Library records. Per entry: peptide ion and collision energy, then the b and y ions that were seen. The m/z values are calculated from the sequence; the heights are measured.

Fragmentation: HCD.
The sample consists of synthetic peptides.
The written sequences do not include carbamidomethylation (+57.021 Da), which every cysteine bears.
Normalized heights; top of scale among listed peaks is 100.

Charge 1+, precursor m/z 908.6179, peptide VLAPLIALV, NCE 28
BEGIN PEAKS
213.160 (9) <b2+>
231.170 (6) <y2+>
284.197 (21) <b3+>
302.207 (2) <y3+>
381.250 (16) <b4+>
415.292 (6) <y4+>
494.334 (78) <b5+>
607.418 (100) <b6+>
625.428 (83) <y6+>
678.455 (81) <b7+>
696.465 (15) <y7+>
791.539 (23) <b8+>
END PEAKS

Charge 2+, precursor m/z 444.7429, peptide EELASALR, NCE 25
BEGIN PEAKS
175.119 (7) <y1+>
259.092 (24) <b2+>
259.158 (2) <y5++>
288.203 (9) <y2+>
315.700 (14) <y6++>
359.240 (24) <y3+>
372.177 (4) <b3+>
446.272 (100) <y4+>
517.309 (90) <y5+>
630.393 (52) <y6+>
759.436 (2) <y7+>
END PEAKS

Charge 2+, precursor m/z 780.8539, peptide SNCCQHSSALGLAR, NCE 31
BEGIN PEAKS
175.119 (24) <y1+>
202.082 (10) <b2+>
246.156 (13) <y2+>
359.240 (5) <y3+>
362.113 (24) <b3+>
416.262 (29) <y4+>
456.257 (7) <y9++>
522.144 (7) <b4+>
529.346 (16) <y5+>
650.202 (5) <b5+>
680.316 (45) <y12++>
687.415 (42) <y7+>
737.338 (12) <y13++>
774.447 (100) <y8+>
787.261 (18) <b6+>
874.293 (10) <b7+>
911.506 (87) <y9+>
961.325 (4) <b8+>
1032.362 (11) <b9+>
1039.564 (33) <y10+>
1145.446 (10) <b10+>
1199.595 (25) <y11+>
1202.468 (4) <b11+>
1315.552 (8) <b12+>
1359.626 (8) <y12+>
1386.589 (3) <b13+>
END PEAKS

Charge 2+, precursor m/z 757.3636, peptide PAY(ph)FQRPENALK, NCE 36
BEGIN PEAKS
147.113 (48) <y1+>
169.097 (40) <b2+>
260.197 (22) <y2+>
331.234 (8) <y3+>
412.127 (43) <b3+>
422.181 (6) <b6++>
445.277 (11) <y4+>
535.229 (11) <b8++>
559.195 (12) <b4+>
592.250 (100) <b9++>
627.769 (76) <b10++>
671.372 (21) <y6+>
673.319 (10) <y10++>
684.311 (9) <b11++>
687.254 (11) <b5+>
708.837 (15) <y11++>
827.473 (14) <y7+>
843.355 (37) <b6+>
955.532 (12) <y8+>
1069.450 (15) <b8+>
1102.600 (24) <y9+>
1183.493 (22) <b9+>
1254.530 (25) <b10+>
1345.630 (10) <y10+>
1367.614 (10) <b11+>
1416.667 (9) <y11+>
END PEAKS

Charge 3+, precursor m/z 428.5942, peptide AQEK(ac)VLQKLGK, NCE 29
BEGIN PEAKS
147.113 (17) <y1+>
200.103 (61) <b2+>
204.134 (44) <y2+>
223.160 (3) <y4++>
287.190 (3) <y5++>
317.218 (36) <y3+>
329.146 (6) <b3+>
343.732 (14) <y6++>
393.266 (14) <y7++>
445.313 (41) <y4+>
478.319 (53) <y8++>
499.251 (10) <b4+>
542.840 (100) <y9++>
573.372 (50) <y5+>
606.869 (13) <y10++>
686.456 (82) <y6+>
785.524 (57) <y7+>
955.630 (4) <y8+>
END PEAKS

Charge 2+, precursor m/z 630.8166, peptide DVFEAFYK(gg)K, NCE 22
BEGIN PEAKS
147.113 (9) <y1+>
215.103 (34) <b2+>
362.171 (21) <b3+>
389.251 (9) <y2+>
491.214 (18) <b4+>
523.769 (100) <y7++>
552.314 (22) <y3+>
562.251 (16) <b5+>
573.303 (5) <y8++>
699.382 (31) <y4+>
709.319 (6) <b6+>
770.420 (38) <y5+>
872.383 (2) <b7+>
899.462 (25) <y6+>
1046.531 (26) <y7+>
1114.520 (3) <b8+>
END PEAKS

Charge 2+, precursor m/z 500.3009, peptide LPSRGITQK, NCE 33
BEGIN PEAKS
147.113 (41) <y1+>
211.144 (4) <b2+>
275.171 (5) <y2+>
298.176 (2) <b3+>
376.219 (8) <y3+>
427.248 (3) <b8++>
443.759 (100) <y8++>
454.277 (5) <b4+>
511.299 (7) <b5+>
546.325 (3) <y5+>
624.383 (17) <b6+>
725.430 (29) <b7+>
789.458 (22) <y7+>
853.489 (30) <b8+>
886.510 (36) <y8+>
END PEAKS

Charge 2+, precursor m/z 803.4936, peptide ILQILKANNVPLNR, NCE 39
BEGIN PEAKS
175.119 (17) <y1+>
227.175 (40) <b2+>
289.162 (5) <y2+>
355.234 (100) <b3+>
402.246 (3) <y3+>
468.318 (13) <b4+>
499.299 (62) <y4+>
513.296 (9) <y9++>
569.838 (4) <y10++>
598.367 (11) <y5+>
712.410 (11) <y6+>
746.952 (2) <y13++>
780.534 (2) <b7+>
826.453 (25) <y7+>
897.490 (65) <y8+>
1025.585 (51) <y9+>
1138.669 (47) <y10+>
1251.753 (20) <y11+>
1379.812 (9) <y12+>
END PEAKS

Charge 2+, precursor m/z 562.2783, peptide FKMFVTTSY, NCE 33
BEGIN PEAKS
182.081 (100) <y1+>
269.113 (95) <y2+>
276.171 (22) <b2+>
370.161 (9) <y3+>
407.211 (13) <b3+>
471.209 (5) <y4+>
554.280 (13) <b4+>
570.277 (2) <y5+>
653.348 (20) <b5+>
754.396 (11) <b6+>
855.443 (9) <b7+>
942.475 (6) <b8+>
976.481 (3) <y8+>
END PEAKS

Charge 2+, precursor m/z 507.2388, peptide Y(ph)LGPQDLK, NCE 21
BEGIN PEAKS
147.113 (4) <y1+>
260.197 (4) <y2+>
329.182 (2) <y6++>
357.121 (22) <b2+>
375.224 (3) <y3+>
385.724 (2) <y7++>
414.142 (3) <b3+>
600.335 (11) <y5+>
639.254 (1) <b5+>
657.357 (100) <y6+>
754.281 (2) <b6+>
770.441 (2) <y7+>
867.365 (2) <b7+>
END PEAKS

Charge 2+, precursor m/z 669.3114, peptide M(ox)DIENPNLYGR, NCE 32
BEGIN PEAKS
175.119 (7) <y1+>
232.140 (16) <y2+>
263.070 (55) <b2+>
360.195 (5) <y6++>
376.154 (45) <b3+>
395.204 (20) <y3+>
505.196 (7) <b4+>
508.288 (9) <y4+>
619.239 (5) <b5+>
622.331 (6) <y5+>
719.383 (100) <y6+>
833.426 (48) <y7+>
962.469 (75) <y8+>
1075.553 (20) <y9+>
1190.580 (9) <y10+>
END PEAKS